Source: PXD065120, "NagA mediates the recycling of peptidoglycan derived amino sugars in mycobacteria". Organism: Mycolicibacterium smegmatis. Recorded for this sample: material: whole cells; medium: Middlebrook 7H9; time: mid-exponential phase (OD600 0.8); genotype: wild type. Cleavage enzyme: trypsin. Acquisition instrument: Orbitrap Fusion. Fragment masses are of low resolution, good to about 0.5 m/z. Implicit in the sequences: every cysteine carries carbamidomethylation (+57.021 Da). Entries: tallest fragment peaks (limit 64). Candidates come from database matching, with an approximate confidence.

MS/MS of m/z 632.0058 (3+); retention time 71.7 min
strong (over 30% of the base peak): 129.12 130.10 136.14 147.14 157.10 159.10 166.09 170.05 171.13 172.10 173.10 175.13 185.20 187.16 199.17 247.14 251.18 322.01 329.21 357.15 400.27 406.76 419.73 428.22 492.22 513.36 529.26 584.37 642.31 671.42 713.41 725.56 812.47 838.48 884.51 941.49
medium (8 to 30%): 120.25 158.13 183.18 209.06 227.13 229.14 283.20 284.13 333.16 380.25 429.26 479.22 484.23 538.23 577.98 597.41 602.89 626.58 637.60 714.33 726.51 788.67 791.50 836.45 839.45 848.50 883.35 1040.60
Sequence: KGAEAANAVAATLELHASLG
Probability: 0.99
Not ruled out: -
Molecular formula: C81H136N24O28; Backbone bonds with an ion: 6 of 19; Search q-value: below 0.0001; From protein: 6,7-dimethyl-8-ribityllumazine synthase (ribH, A0R6M2); Residues: 131-150; Observed mass: 1892.996 Da; Order not shown by the fragments: K1-A3, E4-N7, A10-E14, H16-G20
Fragment ions:
- b3^2, 129.12
- y2-H2O, 171.13
- a3 or b5^2, 229.14
- b7^2, 322.01
- b8^2, 357.15
- b9^2, 406.76
- y5, 484.23
- y6, 597.41
- b7, 642.31
- b8, 713.41
- b8 iso1, 714.33
- b9, 812.47
- b10 or y19^2, 883.35